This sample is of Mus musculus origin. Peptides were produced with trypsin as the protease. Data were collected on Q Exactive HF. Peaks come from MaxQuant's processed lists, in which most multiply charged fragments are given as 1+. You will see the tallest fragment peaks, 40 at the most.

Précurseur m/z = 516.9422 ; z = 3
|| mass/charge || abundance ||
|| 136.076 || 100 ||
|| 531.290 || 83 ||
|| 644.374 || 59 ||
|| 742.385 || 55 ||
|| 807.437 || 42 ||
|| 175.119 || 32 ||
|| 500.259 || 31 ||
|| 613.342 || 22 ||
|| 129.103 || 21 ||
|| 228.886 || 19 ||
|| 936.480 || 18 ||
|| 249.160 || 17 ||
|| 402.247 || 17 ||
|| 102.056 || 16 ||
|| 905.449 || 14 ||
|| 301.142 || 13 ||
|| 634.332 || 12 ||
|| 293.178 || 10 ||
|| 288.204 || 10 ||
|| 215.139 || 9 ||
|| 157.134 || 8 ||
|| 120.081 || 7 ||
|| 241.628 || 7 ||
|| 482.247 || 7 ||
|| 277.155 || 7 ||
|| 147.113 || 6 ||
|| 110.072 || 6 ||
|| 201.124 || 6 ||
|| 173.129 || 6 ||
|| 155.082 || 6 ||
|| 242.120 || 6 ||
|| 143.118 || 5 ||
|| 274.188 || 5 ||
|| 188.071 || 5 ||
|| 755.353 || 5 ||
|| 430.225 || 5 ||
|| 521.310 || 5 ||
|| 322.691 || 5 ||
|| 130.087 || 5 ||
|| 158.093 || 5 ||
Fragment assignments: imm. E at 102.056 | imm. Y at 136.076 | y1-NH3+ at 158.093 | internal-SL-CO at 173.129 | y1+ at 175.119 | internal-SL at 201.124 | b4-H2O++ at 241.628 | b4-NH3++ at 242.120 | internal-YL-CO at 249.160 | y2+ at 274.188 | internal-YL at 277.155 | y5++ at 322.691 | y3+ at 402.247 | b4-H2O+ at 482.247 | b4+ at 500.259 | y4+ at 531.290 | b5+ at 613.342 | y5+ at 644.374 | b6+ at 742.385 | y6+ at 807.437 | b7+ at 905.449 | y7+ at 936.480
Hits: {"QRQSLEYLEQVR": "99%"}
PTMs: none | Precursor error: -0.5 ppm | Share of listed intensity explained: 78% | Backbone bonds with an ion: 8 of 11 | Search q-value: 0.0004 | Neutral mass: 1547.805 Da | Residues whose order the peaks leave open: Q1-S4